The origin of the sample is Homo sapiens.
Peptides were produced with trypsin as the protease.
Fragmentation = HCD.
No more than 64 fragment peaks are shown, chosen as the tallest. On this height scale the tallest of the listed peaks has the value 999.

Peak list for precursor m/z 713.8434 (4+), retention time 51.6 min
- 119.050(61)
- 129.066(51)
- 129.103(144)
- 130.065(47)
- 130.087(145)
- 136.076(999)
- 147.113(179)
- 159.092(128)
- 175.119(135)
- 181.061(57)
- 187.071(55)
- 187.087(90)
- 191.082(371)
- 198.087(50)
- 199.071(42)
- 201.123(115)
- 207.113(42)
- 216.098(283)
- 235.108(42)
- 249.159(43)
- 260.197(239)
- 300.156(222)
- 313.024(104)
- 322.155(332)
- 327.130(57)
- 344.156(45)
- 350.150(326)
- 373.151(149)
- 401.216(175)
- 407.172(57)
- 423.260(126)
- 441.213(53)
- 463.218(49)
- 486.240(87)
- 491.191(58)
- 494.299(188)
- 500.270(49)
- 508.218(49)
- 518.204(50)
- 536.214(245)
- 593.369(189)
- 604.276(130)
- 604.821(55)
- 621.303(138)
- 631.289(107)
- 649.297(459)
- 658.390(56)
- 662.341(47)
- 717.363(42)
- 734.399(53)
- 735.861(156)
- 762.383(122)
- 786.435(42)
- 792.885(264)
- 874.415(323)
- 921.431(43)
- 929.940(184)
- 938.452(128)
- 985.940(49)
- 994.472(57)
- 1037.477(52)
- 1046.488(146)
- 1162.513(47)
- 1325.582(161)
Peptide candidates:
1) YWGEIISQQYNFDRDNTEVAYLK	99%
Mods: none
Monoisotopic mass: 2851.3453 Da
Backbone bonds with an ion: 16 of 22
Precursor neutral mass: 2851.344 Da
Order not fixed by the main ion series: Y1-W2, S7-Q8, R14-E18
Ion assignments: 129.10 [y1-H2O], 130.09 [y1-NH3], 136.08 [imm Y], 147.11 [y1], 159.09 [imm W], 187.07 [int(GE)], 198.09 [int(SQ-H2O)], 201.12 [int(IS)], 207.11 [int(AY-CO)], 216.10 [int(SQ)], 235.11 [int(AY)], 260.20 [y2], 300.16 [int(GEI)], 322.16 [a2], 344.16 [int(SQQ)], 350.15 [b2], 373.15 [int(WGE)], 407.17 [b3], 423.26 [y3], 463.22 [int(EVAY)], 494.30 [y4], 508.22 [a4], 518.20 [b4-H2O], 536.21 [b4], 593.37 [y5], 604.82 [y10²⁺], 621.30 [a5], 631.29 [b5-H2O], 649.30 [b5], 662.34 [y11²⁺], 735.86 [y12²⁺], 762.38 [b6], 792.89 [y13²⁺], 874.42 [y14²⁺], 929.94 [y15-NH3²⁺], 938.45 [y15²⁺], 1037.48 [y17-NH3²⁺]